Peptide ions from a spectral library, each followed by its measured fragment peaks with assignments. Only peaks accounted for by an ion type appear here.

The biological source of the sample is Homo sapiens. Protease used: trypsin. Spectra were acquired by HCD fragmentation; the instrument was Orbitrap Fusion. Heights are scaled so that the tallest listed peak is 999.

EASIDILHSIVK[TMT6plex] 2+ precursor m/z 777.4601
110.071	152	imm H
230.170	289	whole tag
251.149	78	internal LH
270.109	94	b3-H2O
288.118	120	b3
316.150	175	internal SID
376.275	401	y1
383.191	80	b4-H2O
463.307	90	y6(2+)
475.344	376	y2
498.220	247	b5-H2O
516.230	259	b5
519.846	70	y7(2+)
577.359	95	y8(2+)
588.428	312	y3
611.305	144	b6-H2O
629.313	101	b6
675.461	954	y4
677.419	63	y10(2+)
768.455	236	prec-H2O(2+)
794.509	66	y5-H2O
812.520	999	y5
879.453	93	b8
925.604	484	y6
966.486	79	b9
1038.693	89	y7
1153.714	141	y8
Confidence in the match: 0.99

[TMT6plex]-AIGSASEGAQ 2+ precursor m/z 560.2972
102.055	114	imm E
147.076	999	y1
201.087	66	y2-NH3
218.113	219	y2
230.170	308	whole tag
274.103	80	internal SEG
301.208	131	b1
414.291	157	b2
471.312	118	b3
540.330	98	b4-H2O
558.345	245	b4
601.388	118	a5
611.372	75	b5-H2O
629.382	472	b5
688.417	67	a6
698.404	188	b6-H2O
716.415	371	b6
817.464	128	a7
845.456	298	b7
902.478	724	b8
945.520	248	a9
973.516	474	b9
Confidence in the match: 0.99

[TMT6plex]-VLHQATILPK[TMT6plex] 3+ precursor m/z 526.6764
101.071	37	imm Q
110.071	72	imm H
230.170	88	whole tag
237.168	85	y2(2+)
290.194	43	b3(2+)
329.238	33	b1
354.224	321	b4(2+)
376.275	198	y1
389.742	235	b5(2+)
431.261	554	b6-H2O(2+)
440.266	218	b6(2+)
442.323	126	b2
473.328	999	y2
487.803	79	b7-H2O(2+)
496.808	28	b7(2+)
551.387	40	a3
579.382	263	b3
586.413	196	y3
699.497	71	y4
707.440	34	b4
778.477	23	b5
800.545	85	y5
871.582	45	y6
879.526	20	b6
Confidence in the match: 0.99

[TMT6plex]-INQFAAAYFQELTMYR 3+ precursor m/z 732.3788
120.081	931	imm F
136.076	800	imm Y
175.119	223	y1
230.170	287	whole tag
276.134	190	internal QF
338.182	133	y2
457.298	113	b2
469.223	125	y3
570.271	372	y4
585.356	903	b3
683.355	392	y5
803.458	584	b5
812.399	455	y6
874.499	640	b6
923.437	139	y7-NH3
940.456	607	y7
945.536	999	b7
1087.520	728	y8
1108.599	401	b8
1250.586	450	y9
1255.669	106	b9
1321.622	222	y10
1392.661	181	y11
Confidence in the match: 0.99